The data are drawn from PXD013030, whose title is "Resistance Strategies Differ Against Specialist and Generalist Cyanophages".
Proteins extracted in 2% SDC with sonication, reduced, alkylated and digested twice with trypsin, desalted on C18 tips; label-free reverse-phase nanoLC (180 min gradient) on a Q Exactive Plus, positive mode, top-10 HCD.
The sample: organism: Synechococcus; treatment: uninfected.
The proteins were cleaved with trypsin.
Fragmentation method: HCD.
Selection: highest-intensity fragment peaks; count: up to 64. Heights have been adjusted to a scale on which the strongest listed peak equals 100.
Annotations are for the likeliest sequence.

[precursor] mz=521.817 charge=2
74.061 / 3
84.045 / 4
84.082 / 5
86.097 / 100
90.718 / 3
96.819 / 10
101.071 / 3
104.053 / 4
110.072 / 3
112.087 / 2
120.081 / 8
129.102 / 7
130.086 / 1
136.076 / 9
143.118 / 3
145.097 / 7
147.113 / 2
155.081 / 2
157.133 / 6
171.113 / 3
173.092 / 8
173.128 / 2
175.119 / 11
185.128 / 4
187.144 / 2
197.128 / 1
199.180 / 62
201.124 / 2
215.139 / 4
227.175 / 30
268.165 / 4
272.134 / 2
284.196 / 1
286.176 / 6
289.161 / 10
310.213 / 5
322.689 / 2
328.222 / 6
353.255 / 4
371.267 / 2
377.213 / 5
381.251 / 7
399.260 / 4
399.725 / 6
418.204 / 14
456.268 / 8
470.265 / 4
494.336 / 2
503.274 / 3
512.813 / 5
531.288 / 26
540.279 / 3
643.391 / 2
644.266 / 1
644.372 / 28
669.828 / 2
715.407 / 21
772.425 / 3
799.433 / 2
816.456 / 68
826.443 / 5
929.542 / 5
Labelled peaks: {"175.119": "y1 +R", "289.161": "y2 +N", "418.204": "y3 +E", "531.288": "y4 +L", "644.372": "y5 +L", "322.689": "y5²⁺", "715.407": "y6 +A", "816.456": "y7 +T", "929.542": "y8 +L", "227.175": "b2 +LL", "328.222": "b3 +T", "399.260": "b4 +A", "272.134": "y2-NH3", "799.433": "y7-NH3", "399.725": "y7-H2O²⁺", "456.268": "y8-H2O²⁺", "310.213": "b3-H2O", "381.251": "b4-H2O", "494.336": "b5-H2O", "199.180": "a2", "371.267": "a4", "512.813": "parent-H2O²⁺", "145.097": "internal-TA-CO", "155.081": "internal-TA-H2O", "157.133": "internal-AL-CO", "173.092": "internal-TA", "185.128": "internal-AL", "187.144": "internal-LT-CO", "197.128": "internal-LT-H2O", "215.139": "internal-LT", "268.165": "internal-LTA-H2O", "286.176": "internal-LTA", "74.061": "imm. T", "84.045": "imm. E-H2O", "86.097": "imm. L/I", "112.087": "imm. R-NH3"}
First choice: LLTALLENR (firm, 99%)
Modifications: none
Calculated mass: 1041.6182 Da
Backbone bonds with an ion: 8 of 8
Neutral mass: 1041.619 Da
Order not shown by the fragments: none